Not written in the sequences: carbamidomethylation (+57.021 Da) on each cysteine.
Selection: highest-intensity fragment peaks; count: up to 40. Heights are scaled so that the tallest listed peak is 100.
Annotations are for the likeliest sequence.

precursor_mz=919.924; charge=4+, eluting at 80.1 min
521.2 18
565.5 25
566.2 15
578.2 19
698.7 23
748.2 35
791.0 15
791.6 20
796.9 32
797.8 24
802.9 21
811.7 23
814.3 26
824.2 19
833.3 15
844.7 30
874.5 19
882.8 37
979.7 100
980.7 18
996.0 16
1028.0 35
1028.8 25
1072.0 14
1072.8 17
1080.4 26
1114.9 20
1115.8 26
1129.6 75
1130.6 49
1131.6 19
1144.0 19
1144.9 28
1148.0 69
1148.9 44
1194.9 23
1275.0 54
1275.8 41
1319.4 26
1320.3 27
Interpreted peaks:
* 874.5 = y_6
* 1129.6 = y_9
* 565.5 = y_9^2
* 833.3 = y_13^2
* 1319.4 = y_22^2
* 811.7 = b_15^2
* 1080.4 = b_20^2
* 1144.0 = b_21^2
* 1194.9 = b_22^2
* 796.9 = b_22^3
* 1275.0 = b_23^2
* 1114.9 = b_30^3
* 882.8 = b_24^3 or y_14^2
* 1130.6 = y_9 M+1
Peptide matches:
1. RPYGVGLLIAGYDDMGPHVFQTCPSANYFDCR (confidence 0.90)
Modifications: only the fixed ones
Formula: C163H238N44O48S3
Monoisotopic mass: 3675.6697 Da
Backbone bonds with an ion: 9 of 31
Species: Rattus norvegicus
Measured neutral mass: 3675.667 Da
Stretches of unproven order: R1-A10, G11-M15, G16-V19, P24-A26, N27-D30, C31-R32

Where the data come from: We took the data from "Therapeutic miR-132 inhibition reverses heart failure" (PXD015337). The biological source of the sample is Rattus norvegicus. Conditions of this sample: material: neonatal rat cardiomyocytes, membrane protein fraction. The proteins were cleaved with trypsin. The mass spectrometer used for acquisition was Orbitrap Fusion Lumos. Fragment masses are of low resolution, good to about 0.5 m/z.